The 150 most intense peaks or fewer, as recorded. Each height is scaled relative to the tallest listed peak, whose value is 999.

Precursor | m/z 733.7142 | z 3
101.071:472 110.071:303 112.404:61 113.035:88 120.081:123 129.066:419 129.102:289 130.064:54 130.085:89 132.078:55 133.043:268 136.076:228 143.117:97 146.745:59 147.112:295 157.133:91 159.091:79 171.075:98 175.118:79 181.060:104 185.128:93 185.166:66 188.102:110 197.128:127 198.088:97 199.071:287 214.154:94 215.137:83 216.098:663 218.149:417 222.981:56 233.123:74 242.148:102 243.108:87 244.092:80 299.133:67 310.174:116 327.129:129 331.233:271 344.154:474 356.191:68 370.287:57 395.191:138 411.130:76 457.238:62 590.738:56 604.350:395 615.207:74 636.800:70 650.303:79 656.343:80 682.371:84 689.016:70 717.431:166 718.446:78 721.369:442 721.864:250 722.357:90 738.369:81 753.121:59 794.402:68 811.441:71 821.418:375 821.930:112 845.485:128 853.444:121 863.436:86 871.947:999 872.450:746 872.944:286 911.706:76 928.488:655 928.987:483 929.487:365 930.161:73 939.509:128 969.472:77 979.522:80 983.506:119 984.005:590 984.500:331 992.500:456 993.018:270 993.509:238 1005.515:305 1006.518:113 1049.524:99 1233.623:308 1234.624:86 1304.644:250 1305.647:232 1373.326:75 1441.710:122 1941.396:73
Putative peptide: TNQLTSIHADLC[+57.0215]QLC[+57.0215]LLAK
Reliability: 99%
Modified residues: carbamidomethylation on C12 and carbamidomethylation on C15
Share of listed intensity explained: 73%
Cleavages seen: 15 of 18
Protein match: COP9 signalosome complex subunit 3 (COPS3, Q9UNS2)
Protein positions: 135-153
Species: Homo sapiens
Residues the ladder does not order: S6-I7, D10-L11, C15-L16
Peak identities: imm. Q = 101.071 | imm. H = 110.071 | y1-H2O = 129.102 | y1-NH3 = 130.085 | imm. C(cam) = 133.043 | y1 = 147.112 | internal LA-CO = 157.133 | internal LA = 185.128 | a2 = 188.102 | internal LT-H2O = 197.128 | b2-H2O = 198.088 | b2-NH3 = 199.071 | internal QL-CO = 214.154 | internal LT = 215.137 | b2 = 216.098 | y2 = 218.149 | internal QL = 242.148 | internal NQ = 243.108 | b3-NH3 = 327.129 | y3 = 331.233 | b3 = 344.154 | internal NQL = 356.191 | b4 = 457.238 | y5 = 604.350 | y6 = 717.431 | y12²⁺ = 721.369 | y14²⁺ = 821.418 | y7 = 845.485 | y15-NH3²⁺ = 863.436 | y15²⁺ = 871.947 | y15²⁺ 13C = 872.450 | y15²⁺ 13C2 = 872.944 | y16²⁺ = 928.488 | y16²⁺ 13C = 928.987 | y16²⁺ 13C2 = 929.487 | y17-H2O²⁺ = 983.506 | y17-NH3²⁺ = 984.005 | y17-NH3²⁺ 13C = 984.500 | y17²⁺ = 992.500 | y8 = 1005.515 | y8 13C = 1006.518 | y18²⁺ = 1049.524 | y10 = 1233.623 | y10 13C = 1234.624 | y11 = 1304.644 | y11 13C = 1305.647 | y12 = 1441.710

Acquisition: Taxon: Homo sapiens. Sample conditions: fraction: 04. Frag. method: HCD.